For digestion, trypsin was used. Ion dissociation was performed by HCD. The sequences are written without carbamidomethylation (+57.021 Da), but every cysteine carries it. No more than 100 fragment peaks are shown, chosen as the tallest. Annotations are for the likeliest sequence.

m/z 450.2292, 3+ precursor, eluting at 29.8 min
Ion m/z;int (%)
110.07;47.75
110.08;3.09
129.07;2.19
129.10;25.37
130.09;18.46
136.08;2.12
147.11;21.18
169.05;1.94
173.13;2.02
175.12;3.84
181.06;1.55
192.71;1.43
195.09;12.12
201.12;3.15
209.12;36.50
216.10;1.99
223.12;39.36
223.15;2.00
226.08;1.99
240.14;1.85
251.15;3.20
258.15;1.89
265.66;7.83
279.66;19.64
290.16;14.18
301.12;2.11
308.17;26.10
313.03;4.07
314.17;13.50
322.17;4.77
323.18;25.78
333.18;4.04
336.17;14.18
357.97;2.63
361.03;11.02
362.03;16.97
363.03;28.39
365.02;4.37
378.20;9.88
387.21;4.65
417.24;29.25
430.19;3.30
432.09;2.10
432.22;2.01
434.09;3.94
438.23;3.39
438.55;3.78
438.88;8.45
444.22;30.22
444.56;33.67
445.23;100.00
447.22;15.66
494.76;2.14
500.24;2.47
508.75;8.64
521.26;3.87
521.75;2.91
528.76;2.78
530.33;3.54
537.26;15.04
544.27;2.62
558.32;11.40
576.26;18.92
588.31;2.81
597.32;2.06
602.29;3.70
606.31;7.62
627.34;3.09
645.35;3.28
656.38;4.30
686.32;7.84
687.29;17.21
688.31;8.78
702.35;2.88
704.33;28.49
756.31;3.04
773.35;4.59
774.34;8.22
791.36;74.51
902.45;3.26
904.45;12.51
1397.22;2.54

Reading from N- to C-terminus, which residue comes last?
Lysine, K.

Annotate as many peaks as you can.
| m/z | ion |
|---|---|
| 147.11 | y1 +K |
| 333.18 | y3 +GE |
| 447.22 | y4 +N |
| 576.26 | y5 +E |
| 704.33 | y6 +Q |
| 791.36 | y7 +S |
| 904.45 | y8 +L |
| 521.26 | y9 2+ +H |
| 606.31 | y11 2+ +GL |
| 195.09 | b2 +HG |
| 308.17 | b3 +L |
| 445.23 | b4 +H |
| 223.12 | b4 2+ |
| 558.32 | b5 +L |
| 279.66 | b5 2+ |
| 645.35 | b6 +S |
| 323.18 | b6 2+ |
| 387.21 | b7 2+ +Q |
| 902.45 | b8 +E |
| 508.75 | b9 2+ +N |
| 537.26 | b10 2+ +G |
| 129.10 | y1-H2O |
| 130.09 | y1-NH3 |
| 258.15 | y2-H2O |
| 430.19 | y4-NH3 |
| 686.32 | y6-H2O |
| 687.29 | y6-NH3 |
| 773.35 | y7-H2O |
| 774.34 | y7-NH3 |
| 290.16 | b3-H2O |
| 627.34 | b6-H2O |
| 314.17 | b6-H2O 2+ |
| 378.20 | b7-H2O 2+ |
| 500.24 | b9-NH3 2+ |
| 417.24 | a4 |
| 530.33 | a5 |
| 444.22 | prec-H2O 3+ |
| 444.56 | prec-NH3 3+ |
| 173.13 | internal LS-CO |
| 201.12 | internal LS |
| 216.10 | internal SQ |
| 251.15 | internal LH |
| 301.12 | internal ENG |
| 110.07 | Imm-H |

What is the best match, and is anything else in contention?
1) HGLHLSQENGEK | 99%

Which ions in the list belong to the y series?
y1, y3, y4, y5, y6, y7, y8, y9 and y11.

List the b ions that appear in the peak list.
b2, b3, b4, b5, b6, b7, b8, b9 and b10.